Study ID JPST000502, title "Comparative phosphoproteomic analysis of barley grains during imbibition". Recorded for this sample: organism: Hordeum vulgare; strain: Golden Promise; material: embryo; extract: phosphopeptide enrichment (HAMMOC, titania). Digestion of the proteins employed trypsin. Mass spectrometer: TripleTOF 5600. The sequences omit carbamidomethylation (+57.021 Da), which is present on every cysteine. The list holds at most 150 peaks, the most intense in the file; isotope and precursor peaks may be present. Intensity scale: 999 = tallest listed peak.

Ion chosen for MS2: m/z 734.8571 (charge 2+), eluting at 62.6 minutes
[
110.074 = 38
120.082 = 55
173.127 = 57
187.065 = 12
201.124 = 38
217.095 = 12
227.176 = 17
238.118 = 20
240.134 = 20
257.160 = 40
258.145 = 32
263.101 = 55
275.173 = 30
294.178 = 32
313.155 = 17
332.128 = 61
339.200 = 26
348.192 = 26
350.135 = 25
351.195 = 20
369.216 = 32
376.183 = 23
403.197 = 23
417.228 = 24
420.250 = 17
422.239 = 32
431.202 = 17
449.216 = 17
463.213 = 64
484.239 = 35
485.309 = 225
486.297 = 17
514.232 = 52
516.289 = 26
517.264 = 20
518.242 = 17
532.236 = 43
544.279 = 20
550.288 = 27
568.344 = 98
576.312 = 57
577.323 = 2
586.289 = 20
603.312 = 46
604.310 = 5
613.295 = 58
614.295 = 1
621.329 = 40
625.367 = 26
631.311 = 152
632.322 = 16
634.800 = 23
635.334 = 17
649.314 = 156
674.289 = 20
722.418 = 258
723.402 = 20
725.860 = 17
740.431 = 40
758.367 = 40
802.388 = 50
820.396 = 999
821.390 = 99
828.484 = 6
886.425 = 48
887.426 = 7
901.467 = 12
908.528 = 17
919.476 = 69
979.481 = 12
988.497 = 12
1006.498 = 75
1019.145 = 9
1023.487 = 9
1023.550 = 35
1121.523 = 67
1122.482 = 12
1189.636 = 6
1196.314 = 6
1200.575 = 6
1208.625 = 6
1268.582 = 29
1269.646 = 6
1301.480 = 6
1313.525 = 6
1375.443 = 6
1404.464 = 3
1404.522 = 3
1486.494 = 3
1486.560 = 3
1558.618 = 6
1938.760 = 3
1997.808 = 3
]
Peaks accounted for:
mz,ion
820.40,y7+
722.42,y7-H3PO4+
485.31,y4+
649.31,b6+
631.31,b6-H2O+
568.34,y5-H3PO4+
1006.50,y9+
919.48,y8+
1121.52,y10+
463.21,b4+
173.13,a2+
120.08,immonium F
263.10,internal FD
802.39,y7-H2O+
886.43,b9-H3PO4+
532.24,b5-H2O+
257.16,y2-H2O+
201.12,b2+
1023.55,y10-H3PO4+
258.15,y2-NH3+
275.17,y2+
1268.58,y11+
625.37,y6-H3PO4+
339.20,internal PLQ
348.19,b3+
350.14,internal FDS
634.80,y11++
674.29,internal PGT(ph)PLQ
725.86,parent-H2O++
908.53,y9-H3PO4+
901.47,y8-H2O+
988.50,y9-H2O+
887.43,b9-H3PO4+ M+1
Top candidate: SLFDSVPGT(ph)PLQK (near certain, 99%)
PTMs: phosphorylation on T9; Formula: C63H102N15O23P; Theoretical neutral mass: 1467.7011 Da; Mass error: -1.0 ppm; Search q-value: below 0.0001; Order taken from the database: S1-L2, P7-T9, P10-L11, Q12-K13